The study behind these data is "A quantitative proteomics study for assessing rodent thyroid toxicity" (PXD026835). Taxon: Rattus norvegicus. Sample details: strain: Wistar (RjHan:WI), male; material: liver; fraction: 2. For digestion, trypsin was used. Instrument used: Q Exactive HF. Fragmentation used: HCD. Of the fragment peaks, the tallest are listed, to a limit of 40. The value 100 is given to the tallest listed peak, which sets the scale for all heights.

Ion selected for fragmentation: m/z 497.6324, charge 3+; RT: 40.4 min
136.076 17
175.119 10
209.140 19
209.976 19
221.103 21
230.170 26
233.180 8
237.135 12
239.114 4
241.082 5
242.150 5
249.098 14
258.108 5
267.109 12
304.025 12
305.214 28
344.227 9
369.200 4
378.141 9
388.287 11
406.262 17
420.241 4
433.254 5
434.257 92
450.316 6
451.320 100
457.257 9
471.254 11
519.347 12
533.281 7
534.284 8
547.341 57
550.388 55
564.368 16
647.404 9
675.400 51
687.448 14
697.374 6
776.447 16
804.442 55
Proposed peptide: [+304.2071]-EIQEHVK[+304.2071] (tentative, 50%); [+304.2071]-ELQEHVK[+304.2071] (tentative, 50%)
Mass alone cannot separate the I and L versions.
Matched peaks, taking the likeliest candidate:
| m/z | ion |
|---|---|
| 209.140 | internal HV-CO |
| 237.135 | internal HV |
| 239.114 | internal EH-CO |
| 242.150 | internal IQ |
| 249.098 | internal EH-H2O |
| 258.108 | internal QE |
| 267.109 | internal EH |
| 305.214 | cleaved tag |
| 344.227 | y3 2+ |
| 406.262 | a1 |
| 434.257 | b1 |
| 451.320 | y1 |
| 471.254 | b5 2+ |
| 519.347 | a2 |
| 547.341 | b2 |
| 550.388 | y2 |
| 647.404 | a3 |
| 675.400 | b3 |
| 687.448 | y3 |
| 776.447 | a4 |
| 804.442 | b4 |